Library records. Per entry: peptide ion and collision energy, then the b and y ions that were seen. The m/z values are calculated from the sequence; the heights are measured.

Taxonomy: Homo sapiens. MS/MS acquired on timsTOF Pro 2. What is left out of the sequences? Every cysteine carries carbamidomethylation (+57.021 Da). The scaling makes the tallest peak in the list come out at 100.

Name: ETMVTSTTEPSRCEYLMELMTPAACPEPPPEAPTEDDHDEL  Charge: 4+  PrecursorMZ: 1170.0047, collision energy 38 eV
781.336 91 <y14^2>
894.384 17 <y16^2>
980.424 34 <b9>
1073.460 75 <b18^2>
1130.003 100 <b19^2>
1210.007 19 <y22^2>
1266.549 19 <y23^2>
1331.070 44 <y24^2>
1365.610 34 <b24^2>
1445.625 69 <b25^2>
1558.673 41 <b27^2>
1561.665 72 <y14>

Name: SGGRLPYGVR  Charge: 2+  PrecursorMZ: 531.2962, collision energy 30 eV
274.187 20 <y2>
358.183 23 <b4>
494.272 55 <y4>
591.325 100 <y5>
704.409 35 <y6>
731.383 25 <b7>
788.405 70 <b8>

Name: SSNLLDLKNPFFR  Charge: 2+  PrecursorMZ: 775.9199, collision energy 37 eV
289.114 40 <b3>
322.187 15 <y2>
402.198 100 <b4>
515.282 61 <b5>
566.309 80 <y4>
630.309 27 <b6>
680.352 74 <y5>
743.393 15 <b7>
808.446 64 <y6>
921.531 31 <y7>
985.531 19 <b9>
1036.557 24 <y8>
1149.641 33 <y9>

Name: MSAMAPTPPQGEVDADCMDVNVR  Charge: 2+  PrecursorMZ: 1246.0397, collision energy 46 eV
487.299 23 <y4>
492.194 100 <b5>
589.247 91 <b6>
690.295 27 <b7>
1297.592 64 <b13>

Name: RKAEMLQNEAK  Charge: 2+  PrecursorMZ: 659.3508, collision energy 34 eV
356.240 58 <b3>
461.235 64 <y4>
589.294 31 <y5>
616.324 53 <b5>
857.466 45 <b7>
971.509 100 <b8>
1161.593 57 <y10>
1171.589 51 <b10>